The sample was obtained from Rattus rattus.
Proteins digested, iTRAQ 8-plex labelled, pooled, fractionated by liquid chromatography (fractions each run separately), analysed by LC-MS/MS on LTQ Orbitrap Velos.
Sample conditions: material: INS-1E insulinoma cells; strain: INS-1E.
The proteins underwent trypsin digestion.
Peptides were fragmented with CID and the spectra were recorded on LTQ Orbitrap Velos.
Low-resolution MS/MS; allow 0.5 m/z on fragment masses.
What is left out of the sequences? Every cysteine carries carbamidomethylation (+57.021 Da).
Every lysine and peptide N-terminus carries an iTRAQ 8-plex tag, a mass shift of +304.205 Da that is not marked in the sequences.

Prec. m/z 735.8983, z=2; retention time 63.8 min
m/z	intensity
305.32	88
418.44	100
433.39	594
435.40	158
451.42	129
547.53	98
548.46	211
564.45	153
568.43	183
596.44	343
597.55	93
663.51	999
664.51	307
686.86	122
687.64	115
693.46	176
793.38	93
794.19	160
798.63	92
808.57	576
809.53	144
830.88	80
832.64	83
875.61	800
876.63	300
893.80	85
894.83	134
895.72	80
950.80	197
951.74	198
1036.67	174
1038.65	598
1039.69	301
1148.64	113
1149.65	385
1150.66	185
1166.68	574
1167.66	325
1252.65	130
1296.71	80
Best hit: QYPDVEIFR
Reliability: confident, 99%
PTMs: only the fixed ones | Elemental formula: C61[13C]7H103N16[15N]O19 | Calculated monoisotopic mass: 1469.7821 Da | Mass error: -0.1 ppm | Explained intensity: 69% | Cleavages seen: 8 of 8 | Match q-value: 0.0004 | From protein: Histone-lysine N-methyltransferase, H3 lysine-36 specific (Nsd1, A0A8I6AMN8) | Location: 1938-1946 | Residues whose order the peaks leave open: none
Assigned peaks: 305.32 -> y2-NH3 | 418.44 -> y3-NH3 | 433.39 -> b1 | 435.40 -> y3 | 564.45 -> y4 | 568.43 -> a2 | 596.44 -> b2 | 597.55 -> b2 13C | 663.51 -> y5 | 664.51 -> y5 13C | 693.46 -> b3 | 808.57 -> b4 | 809.53 -> b4 13C | 875.61 -> y7 | 876.63 -> y7 13C | 1036.67 -> b6 | 1038.65 -> y8 | 1039.69 -> y8 13C | 1149.65 -> b7 | 1150.66 -> b7 13C | 1296.71 -> b8